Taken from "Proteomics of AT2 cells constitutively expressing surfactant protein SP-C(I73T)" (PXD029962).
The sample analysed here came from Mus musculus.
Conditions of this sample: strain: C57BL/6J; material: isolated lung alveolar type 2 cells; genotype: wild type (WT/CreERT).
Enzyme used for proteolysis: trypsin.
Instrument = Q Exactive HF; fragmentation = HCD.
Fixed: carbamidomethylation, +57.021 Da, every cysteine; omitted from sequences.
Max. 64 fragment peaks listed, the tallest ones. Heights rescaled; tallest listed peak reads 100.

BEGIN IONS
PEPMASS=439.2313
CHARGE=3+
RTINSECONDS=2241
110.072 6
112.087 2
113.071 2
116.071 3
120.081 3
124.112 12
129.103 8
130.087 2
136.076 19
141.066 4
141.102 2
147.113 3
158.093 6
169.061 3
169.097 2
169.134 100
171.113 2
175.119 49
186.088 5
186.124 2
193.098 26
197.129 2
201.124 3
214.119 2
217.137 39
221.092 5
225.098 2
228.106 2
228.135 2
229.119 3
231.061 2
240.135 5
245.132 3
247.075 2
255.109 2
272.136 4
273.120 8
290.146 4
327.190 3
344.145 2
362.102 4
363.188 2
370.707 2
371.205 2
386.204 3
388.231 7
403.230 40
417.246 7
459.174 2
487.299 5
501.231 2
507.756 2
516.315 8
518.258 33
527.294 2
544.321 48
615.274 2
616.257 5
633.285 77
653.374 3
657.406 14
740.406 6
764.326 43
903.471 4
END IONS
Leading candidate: ANVQYSHVLER (firm, 99%)
PTMs: none
Elemental formula: C57H90N18O18
Monoisotopic mass: 1314.6680 Da
Precursor error: +3.1 ppm
Explained intensity: 18%
Bonds covered: 7 of 10
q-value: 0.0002
Precursor neutral mass: 1314.672 Da
Fragment annotation: 175.119 is y1, 417.246 is y3, 516.315 is y4, 653.374 is y5, 327.190 is y5++, 740.406 is y6, 370.707 is y6++, 903.471 is y7, 186.088 is b2, 507.756 is y8-NH3++, 169.061 is b2-NH3, 158.093 is a2, 110.072 is immonium H, 112.087 is immonium R-NH3, 136.076 is immonium Y